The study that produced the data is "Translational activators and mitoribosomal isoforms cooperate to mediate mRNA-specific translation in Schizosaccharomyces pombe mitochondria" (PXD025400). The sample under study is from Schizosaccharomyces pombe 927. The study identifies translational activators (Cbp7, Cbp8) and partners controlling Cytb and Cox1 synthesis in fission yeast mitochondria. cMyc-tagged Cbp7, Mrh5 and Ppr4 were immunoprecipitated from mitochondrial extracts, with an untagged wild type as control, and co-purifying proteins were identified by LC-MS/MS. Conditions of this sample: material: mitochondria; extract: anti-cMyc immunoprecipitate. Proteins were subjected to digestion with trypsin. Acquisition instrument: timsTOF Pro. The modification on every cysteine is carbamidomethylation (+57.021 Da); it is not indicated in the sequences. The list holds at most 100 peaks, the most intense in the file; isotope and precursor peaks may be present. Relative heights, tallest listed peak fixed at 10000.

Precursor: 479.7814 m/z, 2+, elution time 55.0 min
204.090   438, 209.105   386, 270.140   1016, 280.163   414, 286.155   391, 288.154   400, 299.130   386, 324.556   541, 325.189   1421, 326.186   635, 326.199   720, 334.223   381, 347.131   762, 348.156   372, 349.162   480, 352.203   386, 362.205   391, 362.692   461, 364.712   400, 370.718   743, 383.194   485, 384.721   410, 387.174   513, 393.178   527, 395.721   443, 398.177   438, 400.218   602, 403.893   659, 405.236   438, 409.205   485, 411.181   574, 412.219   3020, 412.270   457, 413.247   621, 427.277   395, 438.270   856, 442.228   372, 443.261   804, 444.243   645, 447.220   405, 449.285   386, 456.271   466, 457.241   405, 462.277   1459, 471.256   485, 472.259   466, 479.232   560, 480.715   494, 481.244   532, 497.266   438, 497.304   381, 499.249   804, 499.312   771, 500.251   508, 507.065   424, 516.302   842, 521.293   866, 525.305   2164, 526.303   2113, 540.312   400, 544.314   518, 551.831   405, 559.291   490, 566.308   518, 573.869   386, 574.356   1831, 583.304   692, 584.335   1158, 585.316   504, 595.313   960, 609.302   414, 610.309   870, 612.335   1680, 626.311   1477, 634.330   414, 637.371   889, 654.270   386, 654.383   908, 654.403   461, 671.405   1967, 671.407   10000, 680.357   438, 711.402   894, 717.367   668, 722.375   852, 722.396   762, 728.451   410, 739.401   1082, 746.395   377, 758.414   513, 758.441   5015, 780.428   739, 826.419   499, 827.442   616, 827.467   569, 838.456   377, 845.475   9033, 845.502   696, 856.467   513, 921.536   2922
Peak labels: 671.407 = y6; 845.475 = y8; 758.441 = y7; 412.219 = int. SPIN; 525.305 = int. PINIS; 574.356 = y5; 612.335 = b6; 325.189 = int. PIN; 584.335 = a6; 595.313 = b6-NH3; 654.383 = y6-NH3; 438.270 = int. PINI; 443.261 = y4-H2O; 370.718 = y7-H2O(2+); 444.243 = y4-NH3; 827.467 = y8-H2O; 288.154 = b3
Peptide: LSSPINISK
Posterior probability: 99%
Next best: none found
PTMs: none
Theoretical neutral mass: 957.5495 Da
Precursor error: -1.3 ppm
Explained intensity: 44%
Protein match: Protein MTO1 homolog, mitochondrial (mto1, O13670)
Residues: 221-229
Precursor neutral mass: 957.548 Da
Residues the ladder does not order: I5-N6, I7-K9